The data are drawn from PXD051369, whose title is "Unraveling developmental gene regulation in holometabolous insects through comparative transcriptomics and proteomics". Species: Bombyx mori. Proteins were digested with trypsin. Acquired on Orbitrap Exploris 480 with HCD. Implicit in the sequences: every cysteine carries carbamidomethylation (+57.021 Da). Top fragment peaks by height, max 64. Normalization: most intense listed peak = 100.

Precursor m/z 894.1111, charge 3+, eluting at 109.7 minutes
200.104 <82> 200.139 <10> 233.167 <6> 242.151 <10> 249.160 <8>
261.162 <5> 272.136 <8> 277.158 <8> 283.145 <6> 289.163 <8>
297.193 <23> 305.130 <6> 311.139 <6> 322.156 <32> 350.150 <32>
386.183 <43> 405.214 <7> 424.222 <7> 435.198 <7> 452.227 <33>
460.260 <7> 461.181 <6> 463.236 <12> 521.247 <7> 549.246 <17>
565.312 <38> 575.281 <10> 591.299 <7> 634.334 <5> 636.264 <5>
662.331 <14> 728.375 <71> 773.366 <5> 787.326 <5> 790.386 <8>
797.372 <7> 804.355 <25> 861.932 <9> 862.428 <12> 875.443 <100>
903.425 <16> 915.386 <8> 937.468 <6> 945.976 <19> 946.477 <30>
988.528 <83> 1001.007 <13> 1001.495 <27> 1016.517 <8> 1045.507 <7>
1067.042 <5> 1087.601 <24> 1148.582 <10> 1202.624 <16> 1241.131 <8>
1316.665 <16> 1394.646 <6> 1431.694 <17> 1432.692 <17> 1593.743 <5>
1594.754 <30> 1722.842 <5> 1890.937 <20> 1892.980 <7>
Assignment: AQWYLQPAKYDNDVLFYIYNR
Posterior probability: 0.99
Mods: none; Elemental formula: C128H178N30O34; Precursor error: -0.3 ppm
Interpreted peaks:
200.104 <82>(b2) 200.139 <10>(int(AK)) 233.167 <6>(int(LF-CO)) 242.151 <10>(int(LQ)) 249.160 <8>(int(YL-CO))
261.162 <5>(int(LF)) 272.136 <8>(y2-NH3) 277.158 <8>(int(YL)) 283.145 <6>(int(FY-CO)) 289.163 <8>(y2)
297.193 <23>(int(PAK)) 305.130 <6>(?) 311.139 <6>(int(FY)) 322.156 <32>(int(WY-CO)) 350.150 <32>(int(WY))
386.183 <43>(b3) 405.214 <7>(int(YLQ)) 424.222 <7>(int(LFY)) 435.198 <7>(y3-NH3) 452.227 <33>(y3)
460.260 <7>(?) 461.181 <6>(?) 463.236 <12>(int(WYL)) 521.247 <7>(?) 549.246 <17>(b4)
565.312 <38>(y4) 575.281 <10>(int(PAKYD)) 591.299 <7>(?) 634.334 <5>(a5) 636.264 <5>(?)
662.331 <14>(b5) 728.375 <71>(y5) 773.366 <5>(b6-NH3) 787.326 <5>(?) 790.386 <8>(b6)
797.372 <7>(b13++) 804.355 <25>(?) 861.932 <9>(y13++) 862.428 <12>(y13++ 13C) 875.443 <100>(y6)
903.425 <16>(?) 915.386 <8>(?) 937.468 <6>(y15-NH3++) 945.976 <19>(y15++) 946.477 <30>(y15++ 13C)
988.528 <83>(y7) 1001.007 <13>(y16-H2O++) 1001.495 <27>(y16-NH3++) 1016.517 <8>(?) 1045.507 <7>(?)
1067.042 <5>(?) 1087.601 <24>(y8) 1148.582 <10>(?) 1202.624 <16>(y9) 1241.131 <8>(y19++)
1316.665 <16>(y10) 1394.646 <6>(?) 1431.694 <17>(y11) 1432.692 <17>(y11 13C) 1593.743 <5>(b13)
1594.754 <30>(y12) 1722.842 <5>(y13) 1890.937 <20>(y15) 1892.980 <7>(?)